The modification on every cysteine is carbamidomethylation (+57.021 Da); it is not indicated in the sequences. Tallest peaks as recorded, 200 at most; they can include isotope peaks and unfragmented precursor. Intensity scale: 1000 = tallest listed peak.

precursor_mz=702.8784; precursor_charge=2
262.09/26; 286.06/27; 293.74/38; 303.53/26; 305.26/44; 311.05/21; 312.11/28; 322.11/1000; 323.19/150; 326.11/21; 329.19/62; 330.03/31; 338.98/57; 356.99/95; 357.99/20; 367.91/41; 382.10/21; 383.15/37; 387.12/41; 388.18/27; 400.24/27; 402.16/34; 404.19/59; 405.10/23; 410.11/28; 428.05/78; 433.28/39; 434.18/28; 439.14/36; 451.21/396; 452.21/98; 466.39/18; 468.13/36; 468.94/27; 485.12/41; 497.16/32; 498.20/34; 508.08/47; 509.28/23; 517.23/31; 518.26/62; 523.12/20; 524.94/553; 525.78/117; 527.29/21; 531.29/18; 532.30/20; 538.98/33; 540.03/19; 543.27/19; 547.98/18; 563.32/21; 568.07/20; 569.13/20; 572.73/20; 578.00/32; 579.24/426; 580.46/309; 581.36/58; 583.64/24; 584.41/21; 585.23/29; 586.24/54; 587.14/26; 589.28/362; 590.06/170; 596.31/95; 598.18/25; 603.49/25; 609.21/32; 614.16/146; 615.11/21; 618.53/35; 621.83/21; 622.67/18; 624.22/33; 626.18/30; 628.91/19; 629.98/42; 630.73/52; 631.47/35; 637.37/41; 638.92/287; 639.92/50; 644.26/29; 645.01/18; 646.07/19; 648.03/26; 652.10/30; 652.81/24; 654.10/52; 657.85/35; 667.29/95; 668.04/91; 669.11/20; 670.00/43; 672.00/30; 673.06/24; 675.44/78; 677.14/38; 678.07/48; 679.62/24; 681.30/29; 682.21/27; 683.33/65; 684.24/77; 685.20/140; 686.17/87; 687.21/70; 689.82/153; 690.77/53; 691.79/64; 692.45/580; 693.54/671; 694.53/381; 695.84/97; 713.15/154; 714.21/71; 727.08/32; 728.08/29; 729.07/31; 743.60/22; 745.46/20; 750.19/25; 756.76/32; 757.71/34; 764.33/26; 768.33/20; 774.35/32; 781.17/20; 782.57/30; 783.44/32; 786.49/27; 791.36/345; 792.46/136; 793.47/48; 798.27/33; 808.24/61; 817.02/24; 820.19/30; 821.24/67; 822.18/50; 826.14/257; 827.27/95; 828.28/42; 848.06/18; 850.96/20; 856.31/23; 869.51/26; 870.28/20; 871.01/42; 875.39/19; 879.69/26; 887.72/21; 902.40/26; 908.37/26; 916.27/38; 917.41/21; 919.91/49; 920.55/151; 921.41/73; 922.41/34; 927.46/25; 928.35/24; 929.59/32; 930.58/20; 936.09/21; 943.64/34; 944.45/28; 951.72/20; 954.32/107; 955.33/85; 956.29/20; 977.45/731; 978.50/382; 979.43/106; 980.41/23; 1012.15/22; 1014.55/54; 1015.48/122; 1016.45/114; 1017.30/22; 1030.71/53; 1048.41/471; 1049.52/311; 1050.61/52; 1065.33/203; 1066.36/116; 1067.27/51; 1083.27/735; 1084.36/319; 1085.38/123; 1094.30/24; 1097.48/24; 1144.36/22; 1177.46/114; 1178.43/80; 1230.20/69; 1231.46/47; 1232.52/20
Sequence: AGVEAGEVIKEFR (confidence 99%)
Mods: none | Formula: C62H101N17O20 | Theoretical neutral mass: 1403.7409 Da | Bonds covered: 11 of 12 | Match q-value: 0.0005 | Precursor neutral mass: 1403.742 Da | Order not fixed by the main ion series: F12-R13
Peak identities: 322.11 y2, 356.99 b4, 357.99 b4 iso1, 410.11 b5-H2O, 428.05 b5, 451.21 y3, 452.21 y3 iso1, 485.12 b6, 524.94 y9²⁺, 579.24 y4, 589.28 y10²⁺, 596.31 b7-H2O, 614.16 b7, 615.11 b7 iso1, 638.92 y11²⁺, 667.29 y12²⁺, 692.45 y5, 693.54 p-H2O²⁺, 713.15 b8, 714.21 b8 iso1, 791.36 y6, 792.46 y6 iso1, 826.14 b9, 827.27 b9 iso1, 920.55 y7, 921.41 y7 iso1, 954.32 b10, 977.45 y8, 978.50 y8 iso1, 1048.41 y9, 1049.52 y9 iso1, 1065.33 b11-H2O, 1066.36 b11-H2O iso1, 1083.27 b11, 1084.36 b11 iso1, 1177.46 y10, 1178.43 y10 iso1

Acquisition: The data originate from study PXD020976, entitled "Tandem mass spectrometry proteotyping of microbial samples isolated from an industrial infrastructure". Microbial isolates from water of two industrial radionuclide storage pools were cultured and identified by tandem mass spectrometry proteotyping (phylopeptidomics). Each isolate proteome was analysed to determine its taxonomy, with no experimental comparison between conditions. For digestion, trypsin was used. Instrument = LTQ Orbitrap. Fragments were measured at unit resolution, so match them within 0.5 m/z.